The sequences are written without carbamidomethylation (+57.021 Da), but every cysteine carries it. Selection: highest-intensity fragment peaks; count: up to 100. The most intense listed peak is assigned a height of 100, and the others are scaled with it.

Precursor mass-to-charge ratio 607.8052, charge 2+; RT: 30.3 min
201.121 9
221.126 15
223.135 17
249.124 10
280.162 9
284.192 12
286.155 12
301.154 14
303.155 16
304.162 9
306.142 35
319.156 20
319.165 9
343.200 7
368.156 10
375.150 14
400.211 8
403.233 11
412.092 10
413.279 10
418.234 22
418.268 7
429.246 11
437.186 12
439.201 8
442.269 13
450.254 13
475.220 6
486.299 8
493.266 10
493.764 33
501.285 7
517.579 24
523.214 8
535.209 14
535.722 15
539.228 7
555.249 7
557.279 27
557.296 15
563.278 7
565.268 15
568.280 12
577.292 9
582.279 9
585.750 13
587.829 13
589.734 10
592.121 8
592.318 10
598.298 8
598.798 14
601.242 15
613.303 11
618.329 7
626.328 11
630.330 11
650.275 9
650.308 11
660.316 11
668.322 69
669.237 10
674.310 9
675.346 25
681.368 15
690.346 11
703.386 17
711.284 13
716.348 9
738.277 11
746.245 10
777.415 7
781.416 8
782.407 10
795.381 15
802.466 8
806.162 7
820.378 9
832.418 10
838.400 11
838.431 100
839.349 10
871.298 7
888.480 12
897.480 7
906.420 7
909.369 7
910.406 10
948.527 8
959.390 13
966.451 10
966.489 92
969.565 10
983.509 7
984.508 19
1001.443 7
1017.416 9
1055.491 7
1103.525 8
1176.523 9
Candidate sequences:
#1 TFGAGLSYVGDK: 99%
Molecular formula: C55H83N13O18; Error: -1.7 ppm; Matched intensity: 32%; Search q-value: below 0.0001; Protein: TonB-dependent receptor (CCNA_00214, A0A0H3C421); Location: 251-262; Order taken from the database: S7-Y8, G10-K12
Peaks accounted for: 838.43 y8+, 966.49 y10+, 668.32 y6+, 306.14 b3+, 557.28 y11++, 418.23 y4+, 221.13 a2+, 301.15 y3-H2O+, 598.80 p-H2O++, 650.31 y6-H2O+, 249.12 b2+, 319.17 y3+, 781.42 y7+, 400.21 y4-H2O+, 563.28 y5-H2O+

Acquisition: The sample derives from Caulobacter vibrioides NA1000. The sample: strain: NA1000; medium: PYE. Digestion enzyme: trypsin. MS/MS acquired on timsTOF Pro.